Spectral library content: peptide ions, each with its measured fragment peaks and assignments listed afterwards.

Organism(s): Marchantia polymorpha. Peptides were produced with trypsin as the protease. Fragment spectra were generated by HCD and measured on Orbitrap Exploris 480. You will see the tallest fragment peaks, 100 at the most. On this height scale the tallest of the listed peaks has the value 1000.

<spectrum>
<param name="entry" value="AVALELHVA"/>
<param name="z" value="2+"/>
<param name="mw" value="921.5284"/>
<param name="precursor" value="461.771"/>
<mass>808.387 774.425 758.407 757.408 752.428 681.393 679.350 678.349 671.385 663.382 660.391 650.364 644.278 643.413 643.275 635.387 629.396 592.347 568.307 564.312 561.323 550.298 549.310 536.319 521.767 521.220 519.292 514.370 493.275 479.262 465.281 465.229 439.266 436.269 435.272 427.255 397.209 393.210 387.272 380.192 365.192 362.182 351.176 350.219 346.228 345.223 333.213 329.145 326.182 317.217 314.171 271.175 267.097 262.118 251.150 251.103 249.159 248.159 246.181 243.134 242.150 237.134 235.144 234.124 230.150 223.155 219.149 217.097 215.139 209.139 201.123 197.128 195.087 189.123 187.144 186.123 185.128 175.119 175.087 173.128 171.113 164.082 159.092 157.133 156.076 149.081 147.112 147.080 143.118 143.110 138.066 136.075 132.080 131.070 130.086 130.065 129.102 129.055 120.086 120.081</mass>
<relInt>21 43 22 21 142 67 58 26 16 146 30 15 15 38 15 52 21 47 83 220 21 57 16 162 15 15 26 15 68 49 30 16 60 21 22 43 16 15 15 102 15 35 14 44 15 15 24 17 186 18 86 14 42 41 82 60 82 50 23 39 99 111 19 23 27 29 17 47 100 52 69 47 16 16 26 16 90 65 26 49 435 16 45 111 38 25 68 28 1000 14 16 297 16 58 36 18 93 15 18 314</relInt>
<ion>"" "" "" "" "y7" "y6" "" "" "" "y6-18" "" "" "" "" "" "" "" "" "y5" "" "" "y5-18" "" "" "" "" "" "" "internal LELH" "internal ELHV" "" "" "y4" "" "" "internal ALEL" "" "" "" "internal ELH" "" "internal ELH-18" "" "internal LHV" "" "" "" "" "y3" "" "internal ALE" "" "" "" "" "" "" "" "" "" "b3" "" "" "" "" "" "" "" "" "" "" "" "" "y2" "" "" "" "" "" "" "b2" "" "" "" "" "" "" "" "a2" "" "" "" "" "" "" "" "" "" "" ""</ion>
</spectrum>
Confidence in the match: 99%

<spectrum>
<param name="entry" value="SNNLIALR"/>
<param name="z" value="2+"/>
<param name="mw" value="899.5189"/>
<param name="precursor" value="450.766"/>
<mass>824.459 797.473 796.466 779.441 699.451 699.374 688.423 682.426 674.413 673.361 665.399 604.327 585.407 561.322 550.282 548.245 522.284 482.308 480.243 472.323 472.279 462.255 455.297 442.259 434.244 429.206 412.182 388.255 384.187 367.161 359.240 349.149 348.160 348.121 347.229 342.214 341.218 333.203 330.142 324.202 319.111 316.147 316.125 299.098 298.212 298.140 298.115 296.197 288.202 282.181 277.085 271.176 258.145 249.160 246.180 245.077 237.090 232.140 229.117 229.094 228.134 227.175 217.082 212.067 207.113 204.134 202.082 202.070 201.123 200.139 199.181 199.071 197.128 189.087 186.123 185.165 185.129 185.055 184.071 183.113 175.119 174.087 173.128 167.045 158.092 157.133 157.060 156.113 155.118 150.058 147.113 141.102 136.075 133.061 131.070 130.086 130.050 129.102 129.055 120.081</mass>
<relInt>126 50 49 42 627 33 38 141 150 116 53 27 399 134 42 33 28 74 162 1000 36 134 46 28 44 42 51 46 78 276 825 28 33 30 73 102 41 51 28 37 32 35 254 185 32 51 31 27 118 39 49 110 60 36 27 25 33 69 26 62 152 96 42 39 60 31 675 29 78 444 114 30 28 29 94 33 99 227 50 96 499 123 71 86 77 59 229 27 65 38 162 44 95 41 61 92 26 202 36 109</relInt>
<ion>"" "y7-17 isotope" "y7-17" "" "y6" "" "" "y6-17" "" "" "" "" "y5" "" "" "" "" "" "" "y4" "" "" "y4-17" "" "" "b4" "b4-17" "" "" "" "y3" "" "" "" "" "y3-17" "internal NLI" "" "" "" "" "" "b3" "b3-17" "internal LIA" "" "b3-18" "" "y2" "" "" "y2-17" "" "" "" "" "" "" "" "internal NN" "internal NL" "internal LI" "" "" "" "" "b2" "" "" "internal NL-28" "internal LI-28" "" "" "" "" "" "internal IA" "b2-17" "b2-18" "" "y1" "a2" "" "" "y1-17" "internal IA-28" "" "" "" "" "" "" "" "" "" "" "" "" "" ""</ion>
</spectrum>
Confidence in the match: 99%

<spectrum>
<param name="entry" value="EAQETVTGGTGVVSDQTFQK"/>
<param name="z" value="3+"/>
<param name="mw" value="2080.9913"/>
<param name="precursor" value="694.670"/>
<mass>1406.687 1323.648 1108.562 1051.542 1031.464 1013.453 995.439 952.472 935.451 934.465 873.395 853.403 836.381 835.393 798.359 780.351 766.372 759.348 741.340 723.327 685.314 658.303 651.345 640.292 634.322 623.276 622.281 579.241 561.230 559.232 554.293 541.223 531.240 523.287 523.214 513.229 511.250 507.230 476.741 473.235 458.187 455.224 445.241 440.177 432.172 430.193 427.229 422.239 414.161 412.181 399.684 377.181 374.166 359.154 356.156 354.177 344.192 342.126 341.145 331.125 329.145 326.181 324.118 312.158 311.134 299.134 276.134 275.171 258.144 258.108 257.161 255.108 244.093 241.082 240.134 230.113 216.098 213.087 203.066 201.123 201.087 200.102 198.087 187.107 183.076 173.128 173.092 171.149 159.113 159.076 157.097 155.081 147.113 141.066 131.081 131.070 130.086 129.102 129.066 120.081</mass>
<relInt>28 27 104 71 72 124 69 714 51 48 41 1000 56 46 33 27 274 35 72 35 28 74 156 166 88 36 100 38 68 62 38 125 31 154 133 30 28 42 30 60 60 61 30 70 63 39 29 182 62 28 30 27 34 37 55 30 30 32 54 48 102 29 28 33 269 73 43 142 151 92 68 33 30 65 46 29 49 45 37 58 30 81 86 48 97 58 73 40 44 62 40 75 145 31 27 39 69 221 42 69</relInt>
<ion>"y14-18" "y13" "y10" "y9" "b11" "b11-18" "" "y8" "y8-17" "y8-18" "b9" "y7" "y7-17" "y7-18" "b8-18" "" "y6" "b7" "b7-18" "" "" "b6" "y5" "b6-18" "y5-17" "" "" "" "" "b5" "" "b5-18" "a5" "y4" "" "" "" "" "y8^2" "" "b4" "" "" "b4-18" "internal SDQT" "a4" "" "y3" "" "" "" "internal QTF" "" "internal QET" "" "" "" "" "internal QET-18" "internal SDQ" "b3" "" "" "" "b3-18" "" "internal FQ" "y2" "y2-17" "internal QE" "y2-18" "" "internal DQ" "" "" "internal QT" "internal TGG" "" "internal SD" "internal TV" "b2" "internal AQ" "internal TGG-18" "internal VS" "b2-18" "internal TV-28" "a2" "" "internal VS-28" "internal TG" "internal GV" "" "y1" "internal TG-18" "internal TG-28" "" "y1-17" "y1-18" "" "immonium F"</ion>
</spectrum>
Confidence in the match: 99%